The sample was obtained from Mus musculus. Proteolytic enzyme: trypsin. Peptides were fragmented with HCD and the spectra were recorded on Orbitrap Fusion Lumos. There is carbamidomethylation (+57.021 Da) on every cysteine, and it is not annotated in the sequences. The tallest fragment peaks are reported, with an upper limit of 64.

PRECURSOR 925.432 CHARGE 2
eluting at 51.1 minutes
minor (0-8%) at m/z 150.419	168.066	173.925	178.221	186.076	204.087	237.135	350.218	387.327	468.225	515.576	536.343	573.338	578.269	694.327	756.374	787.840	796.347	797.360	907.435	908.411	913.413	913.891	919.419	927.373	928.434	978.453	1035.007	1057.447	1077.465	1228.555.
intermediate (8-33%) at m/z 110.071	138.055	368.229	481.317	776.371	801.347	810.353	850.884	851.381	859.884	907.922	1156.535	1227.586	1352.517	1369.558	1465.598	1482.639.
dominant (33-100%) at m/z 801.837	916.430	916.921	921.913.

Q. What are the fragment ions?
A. 110.071 immonium H, 237.135 internal HV, 350.218 y(3)-H2O, 368.229 y(3), 468.225 b(4)-H2O, 481.317 y(4), 694.327 b(6), 756.374 y(6), 776.371 b(7)-NH3, 797.360 y(14)²⁺, 801.347 b(14)-H2O²⁺, 801.837 b(14)-NH3²⁺, 810.353 b(14)²⁺, 850.884 b(15)-H2O²⁺, 851.381 b(15)-NH3²⁺, 859.884 b(15)²⁺, 916.430 parent-H2O²⁺, 916.921 parent-NH3²⁺, 928.434 y(8), 1057.447 y(9), 1077.465 b(10)-NH3, 1156.535 y(10), 1227.586 y(11), 1352.517 b(12)-NH3, 1369.558 b(12), 1465.598 b(13)-NH3, 1482.639 b(13)

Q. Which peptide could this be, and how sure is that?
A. QQTQHAVEGDCDIHVL (confidence 0.99)